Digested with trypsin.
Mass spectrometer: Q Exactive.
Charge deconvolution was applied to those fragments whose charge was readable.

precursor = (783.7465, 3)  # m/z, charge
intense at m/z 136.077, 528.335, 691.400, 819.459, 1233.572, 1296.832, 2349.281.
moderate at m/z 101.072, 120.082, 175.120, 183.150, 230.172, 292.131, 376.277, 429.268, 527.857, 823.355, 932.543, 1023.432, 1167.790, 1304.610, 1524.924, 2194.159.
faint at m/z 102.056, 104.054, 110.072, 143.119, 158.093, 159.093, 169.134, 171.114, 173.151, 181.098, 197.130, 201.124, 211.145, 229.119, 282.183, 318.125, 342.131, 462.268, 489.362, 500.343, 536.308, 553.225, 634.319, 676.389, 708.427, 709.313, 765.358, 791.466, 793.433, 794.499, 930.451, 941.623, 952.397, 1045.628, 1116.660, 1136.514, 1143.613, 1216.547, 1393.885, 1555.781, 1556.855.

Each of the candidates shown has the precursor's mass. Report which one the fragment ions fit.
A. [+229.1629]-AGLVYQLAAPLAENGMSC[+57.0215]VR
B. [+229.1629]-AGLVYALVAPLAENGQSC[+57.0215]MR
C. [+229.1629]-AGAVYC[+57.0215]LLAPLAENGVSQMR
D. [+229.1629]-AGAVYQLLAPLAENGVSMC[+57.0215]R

Which one? D, [+229.1629]-AGAVYQLLAPLAENGVSMC[+57.0215]R. Matching the b and y ions to the spectrum gives 10 for A, 2 for B, 4 for C and 16 for D.

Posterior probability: 0.99
Assignments:
819.459: b6
1233.572: y11
528.335: b4
136.077: imm. Y
691.400: b5
932.543: b7
230.172: intact tag
1023.432: y9
183.150: int PL-CO
175.120: y1
292.131: int YQ
429.268: b3
101.072: imm. Q
823.355: y7
1304.610: y12
952.397: y8
211.145: int PL
1045.628: b8
104.054: imm. M
553.225: y4
282.183: int LAP
102.056: imm. E
1136.514: y10
709.313: y6
1116.660: b9
143.119: int AV-CO
791.466: a6
318.125: y2-NH3
158.093: y1-NH3
500.343: a4
1216.547: y11-NH3
171.114: int AV